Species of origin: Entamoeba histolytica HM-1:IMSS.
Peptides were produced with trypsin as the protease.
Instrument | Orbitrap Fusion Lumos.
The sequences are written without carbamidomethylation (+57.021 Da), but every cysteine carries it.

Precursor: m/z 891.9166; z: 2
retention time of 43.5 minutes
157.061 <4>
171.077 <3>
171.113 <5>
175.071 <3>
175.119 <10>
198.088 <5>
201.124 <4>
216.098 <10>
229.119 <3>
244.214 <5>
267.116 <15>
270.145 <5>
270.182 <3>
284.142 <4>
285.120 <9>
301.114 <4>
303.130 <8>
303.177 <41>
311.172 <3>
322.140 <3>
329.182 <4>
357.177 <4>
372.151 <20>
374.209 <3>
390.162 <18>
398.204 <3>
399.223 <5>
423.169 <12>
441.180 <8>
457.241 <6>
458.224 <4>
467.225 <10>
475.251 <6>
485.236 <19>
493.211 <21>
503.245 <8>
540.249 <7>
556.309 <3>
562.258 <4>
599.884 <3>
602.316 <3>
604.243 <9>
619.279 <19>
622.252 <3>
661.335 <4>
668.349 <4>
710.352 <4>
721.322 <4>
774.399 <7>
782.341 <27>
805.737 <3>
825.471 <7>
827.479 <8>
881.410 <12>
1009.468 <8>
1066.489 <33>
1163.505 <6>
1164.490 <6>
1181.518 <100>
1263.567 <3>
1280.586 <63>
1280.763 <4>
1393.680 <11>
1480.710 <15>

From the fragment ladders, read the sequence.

With m/z 891.9166 and charge 2+, the precursor has a neutral mass of 1781.819 Da.

y series, C-terminal end first, starting from the mass of water plus a proton (19.018):
y1 175.119: +156.101 = R
y2 303.177: +128.058 = Q
y? 562.258: +259.081 = perhaps C(+57.02) + V, or M + Q (order unknown)
y? 619.279: +57.021 = G
y? 782.341: +163.062 = Y
y? 881.410: +99.069 = V
y? 1009.468: +128.058 = Q
y? 1066.489: +57.021 = G
y? 1181.518: +115.029 = a gap consistent with D
y? 1280.586: +99.068 = V
y? 1393.680: +113.094 = L/I
y? 1480.710: +87.030 = S
Remainder from the last y ion to MH+: 302.12 = a gap that this step does not resolve

In the b series, reading runs from the N-terminus and begins at a proton (1.007):
b2 175.071: +174.064 = a gap consistent with S + S
b3 303.130: +128.059 = Q
b4 390.162: +87.032 = S
b5 503.245: +113.083 = L/I
b6 602.316: +99.071 = V

Result: (174.064 Da)QSLV(115.029 Da)GQVYG(259.081 Da)QR, incomplete where a mass is shown. L = Leu or Ile.

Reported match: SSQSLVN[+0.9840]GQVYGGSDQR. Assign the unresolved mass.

SS weighs 174.064, for the gap of 174.064.
N[+0.9840] weighs 115.027, for the gap of 115.029.
GSD weighs 259.080, for the gap of 259.081.
Total: 1781.818 Da calculated, 1781.819 Da from the precursor.

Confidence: almost certain
Marked peaks:
1181.518  y11
1280.586  y12
303.177  y2
1066.489  y10
782.341  y7
372.151  b4-H2O
485.236  b5-H2O
619.279  y6
390.162  b4
1480.710  y14
881.410  y8
1393.680  y13
175.119  y1
216.098  int. SQ
285.120  b3-H2O
503.245  b5
1009.468  y9
303.130  b3
1164.490  y11-NH3
475.251  a5
1163.505  y11-H2O
198.088  int. SQ-H2O
301.114  int. N[+0.9840]GQ
329.182  int. QSL
201.124  int. SL
157.061  b2-H2O
562.258  y5
1263.567  y12-NH3
602.316  b6
175.071  b2
311.172  int. QSL-H2O